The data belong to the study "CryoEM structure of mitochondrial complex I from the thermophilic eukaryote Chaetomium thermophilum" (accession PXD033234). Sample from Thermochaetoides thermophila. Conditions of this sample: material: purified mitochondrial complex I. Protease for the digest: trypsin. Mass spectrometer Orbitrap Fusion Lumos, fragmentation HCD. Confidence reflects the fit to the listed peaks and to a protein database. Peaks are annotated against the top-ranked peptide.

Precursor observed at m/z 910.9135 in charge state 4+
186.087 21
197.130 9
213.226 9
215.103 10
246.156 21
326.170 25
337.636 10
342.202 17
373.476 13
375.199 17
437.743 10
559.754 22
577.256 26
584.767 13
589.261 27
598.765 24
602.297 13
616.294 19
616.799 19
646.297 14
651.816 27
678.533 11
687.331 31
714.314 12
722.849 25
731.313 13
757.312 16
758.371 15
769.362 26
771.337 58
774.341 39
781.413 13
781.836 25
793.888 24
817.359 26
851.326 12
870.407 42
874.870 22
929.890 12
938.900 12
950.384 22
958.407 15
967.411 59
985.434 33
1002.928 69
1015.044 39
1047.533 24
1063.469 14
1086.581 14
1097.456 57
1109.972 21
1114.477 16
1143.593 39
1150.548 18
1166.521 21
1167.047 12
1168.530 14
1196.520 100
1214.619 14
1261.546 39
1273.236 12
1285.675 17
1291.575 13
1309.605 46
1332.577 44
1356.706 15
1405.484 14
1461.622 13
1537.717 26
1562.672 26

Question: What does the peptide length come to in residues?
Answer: Number of residues: 34.

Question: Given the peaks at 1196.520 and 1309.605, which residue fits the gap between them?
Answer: The separation is 113.085, consistent with leucine or isoleucine (L/I) at residue mass 113.084.

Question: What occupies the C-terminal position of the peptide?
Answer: R (arginine).

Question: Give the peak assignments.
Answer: 246.156 is y2; 375.199 is y3; 577.256 is y5; 714.314 is y6; 771.337 is y7; 870.407 is y8; 985.434 is y9; 1114.477 is y10; 1261.546 is y11; 1332.577 is y12; 1461.622 is y13; 731.313 is y13++; 1562.672 is y14; 781.836 is y14++; 817.359 is y15++; 874.870 is y16++; 938.900 is y17++; 967.411 is y18++; 1002.928 is y19++; 1109.972 is y21++; 1166.521 is y22++; 1097.456 is b10; 1196.520 is b11; 598.765 is b11++; 1309.605 is b12; 1537.717 is b14; 769.362 is b14++; 929.890 is y17-H2O++; 958.407 is y18-H2O++; 646.297 is b12-H2O++; 1168.530 is a11; 186.087 is GQ internal; 215.103 is VD internal; 342.202 is EVL internal

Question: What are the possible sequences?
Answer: FVDEHPGGEEVLLDVAGQDATEAFEDVGHSDEAR (99%)

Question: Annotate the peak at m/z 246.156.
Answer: The annotation at m/z 246.156 is y2, which stands for the last 2 residues (AR), charge 1+.

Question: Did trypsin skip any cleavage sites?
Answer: None.

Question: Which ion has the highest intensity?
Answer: m/z 1196.520 corresponds to b11, i.e. the first 11 residues (FVDEHPGGEEV), charge 1+.

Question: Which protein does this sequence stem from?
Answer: Putative membrane bound hemoprotein (CTHT_0041440, G0SA93, Chaetomium thermophilum), residues 33 to 66.